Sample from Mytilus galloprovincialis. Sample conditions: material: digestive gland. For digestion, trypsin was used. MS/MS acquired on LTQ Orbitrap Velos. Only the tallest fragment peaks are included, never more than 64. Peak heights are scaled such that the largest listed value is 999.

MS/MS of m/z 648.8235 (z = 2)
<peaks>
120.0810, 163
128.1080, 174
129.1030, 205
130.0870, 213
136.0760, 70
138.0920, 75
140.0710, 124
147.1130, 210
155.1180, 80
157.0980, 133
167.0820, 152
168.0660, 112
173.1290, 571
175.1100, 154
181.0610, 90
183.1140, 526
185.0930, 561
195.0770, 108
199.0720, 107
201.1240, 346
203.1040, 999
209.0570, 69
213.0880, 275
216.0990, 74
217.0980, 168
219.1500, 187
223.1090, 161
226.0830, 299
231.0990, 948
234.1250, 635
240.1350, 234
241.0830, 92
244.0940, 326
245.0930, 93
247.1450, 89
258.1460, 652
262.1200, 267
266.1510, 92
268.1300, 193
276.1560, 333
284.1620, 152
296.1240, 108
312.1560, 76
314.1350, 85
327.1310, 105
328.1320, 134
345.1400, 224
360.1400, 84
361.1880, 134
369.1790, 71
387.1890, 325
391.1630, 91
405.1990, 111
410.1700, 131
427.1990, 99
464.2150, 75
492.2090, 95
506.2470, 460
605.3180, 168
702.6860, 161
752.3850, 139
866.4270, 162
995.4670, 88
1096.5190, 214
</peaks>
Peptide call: VTTENFVTEEK, 0.99
Modifications: none
Precursor mass error: +6.1 ppm
Explained intensity: 42%
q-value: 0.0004
Source protein: Aminopeptidase (MGAL_10B019629, A0A8B6D196)
Residues: 879-889
Taxon: Mytilus galloprovincialis
Peak labels:
120.0810,imm. F
129.1030,y1-H2O
130.0870,y1-NH3
147.1130,y1
173.1290,a2
183.1140,b2-H2O
201.1240,b2
258.1460,y2-H2O
276.1560,y2
284.1620,b3-H2O
327.1310,int(TEN-H2O)
345.1400,int(TEN)
360.1400,int(TEE)
361.1880,int(NFV)
387.1890,y3-H2O
391.1630,int(ENF)
405.1990,y3
492.2090,int(TENF)
506.2470,y4
605.3180,y5
752.3850,y6
866.4270,y7
995.4670,y8
1096.5190,y9